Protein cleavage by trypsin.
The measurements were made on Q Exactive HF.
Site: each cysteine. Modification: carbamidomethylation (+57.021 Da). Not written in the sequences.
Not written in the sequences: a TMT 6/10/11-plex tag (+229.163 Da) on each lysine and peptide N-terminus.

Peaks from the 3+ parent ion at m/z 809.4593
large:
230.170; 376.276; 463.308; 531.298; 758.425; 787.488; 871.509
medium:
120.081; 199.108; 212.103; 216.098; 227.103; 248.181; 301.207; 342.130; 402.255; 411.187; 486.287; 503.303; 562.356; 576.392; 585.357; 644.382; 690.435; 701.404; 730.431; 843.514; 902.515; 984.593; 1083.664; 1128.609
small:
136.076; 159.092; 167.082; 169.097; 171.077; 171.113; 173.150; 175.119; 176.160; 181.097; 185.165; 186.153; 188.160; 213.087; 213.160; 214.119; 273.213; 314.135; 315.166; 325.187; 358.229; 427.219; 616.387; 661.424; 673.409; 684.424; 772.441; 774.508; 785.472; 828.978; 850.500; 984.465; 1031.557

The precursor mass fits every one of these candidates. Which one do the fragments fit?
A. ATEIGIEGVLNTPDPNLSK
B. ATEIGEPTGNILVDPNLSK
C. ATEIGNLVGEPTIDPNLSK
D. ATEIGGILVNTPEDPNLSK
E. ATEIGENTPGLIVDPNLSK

Option D, ATEIGGILVNTPEDPNLSK.

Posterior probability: 99%
Peaks accounted for: 758.425 b6; 787.488 y5; 230.170 intact tag; 871.509 b7; 463.308 y2; 531.298 b3; 376.276 y1; 843.514 a7; 984.593 b8; 342.130 int. PED; 701.404 b5; 644.382 b4; 576.392 y3; 212.103 int. PN; 301.207 b1; 216.098 int. NT; 1128.609 y8; 690.435 y4; 199.108 int. TP; 227.103 int. PE; 402.255 b2; 902.515 y6; 503.303 a3; 1083.664 b9; 730.431 a6; 185.165 int. LV-CO; 181.097 int. TP-H2O; 325.187 int. PNL; 273.213 a1; 213.087 int. DP; 315.166 int. VNT; 214.119 int. VN; 616.387 a4; 171.113 int. IG; 213.160 int. LV; 1031.557 y7; 673.409 y4-NH3